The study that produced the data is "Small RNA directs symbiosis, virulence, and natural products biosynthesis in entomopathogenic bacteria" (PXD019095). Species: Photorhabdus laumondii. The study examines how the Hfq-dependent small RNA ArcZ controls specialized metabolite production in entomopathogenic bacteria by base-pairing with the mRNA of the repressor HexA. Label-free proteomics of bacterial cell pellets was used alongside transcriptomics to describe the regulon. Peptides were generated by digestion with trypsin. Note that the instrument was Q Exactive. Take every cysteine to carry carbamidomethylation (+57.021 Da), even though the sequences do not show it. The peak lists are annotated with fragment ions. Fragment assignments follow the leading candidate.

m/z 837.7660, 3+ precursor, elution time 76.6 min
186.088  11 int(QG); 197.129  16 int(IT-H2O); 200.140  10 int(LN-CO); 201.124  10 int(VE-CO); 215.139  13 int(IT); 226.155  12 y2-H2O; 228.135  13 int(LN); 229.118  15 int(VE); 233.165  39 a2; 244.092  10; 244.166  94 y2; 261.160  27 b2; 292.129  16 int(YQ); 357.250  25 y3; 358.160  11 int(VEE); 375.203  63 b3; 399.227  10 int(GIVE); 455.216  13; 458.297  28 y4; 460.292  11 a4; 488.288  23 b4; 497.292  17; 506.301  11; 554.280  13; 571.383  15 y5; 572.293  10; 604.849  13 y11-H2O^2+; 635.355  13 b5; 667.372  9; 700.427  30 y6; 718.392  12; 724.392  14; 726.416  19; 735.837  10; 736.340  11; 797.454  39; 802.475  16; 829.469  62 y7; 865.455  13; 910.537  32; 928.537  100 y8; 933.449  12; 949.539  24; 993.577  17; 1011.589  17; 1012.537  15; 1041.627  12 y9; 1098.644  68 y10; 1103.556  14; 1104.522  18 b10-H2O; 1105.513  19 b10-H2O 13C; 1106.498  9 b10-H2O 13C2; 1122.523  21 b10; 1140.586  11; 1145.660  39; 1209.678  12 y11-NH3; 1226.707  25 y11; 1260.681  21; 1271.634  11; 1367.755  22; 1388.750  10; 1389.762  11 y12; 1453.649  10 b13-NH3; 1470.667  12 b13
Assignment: FLNLFNDGNSYQGIVEEITLPK
Confidence in the match: firm
Runners-up: -
PTMs: none; Formula: C115H175N27O36; Mass error: +2.7 ppm; Explained intensity: 66%; Bonds covered: 15 of 21; Protein match: Phage major tail tube protein (GPY51_16895, A0A6L9JQV4); Taxon: Photorhabdus laumondii; Precursor neutral mass: 2510.276 Da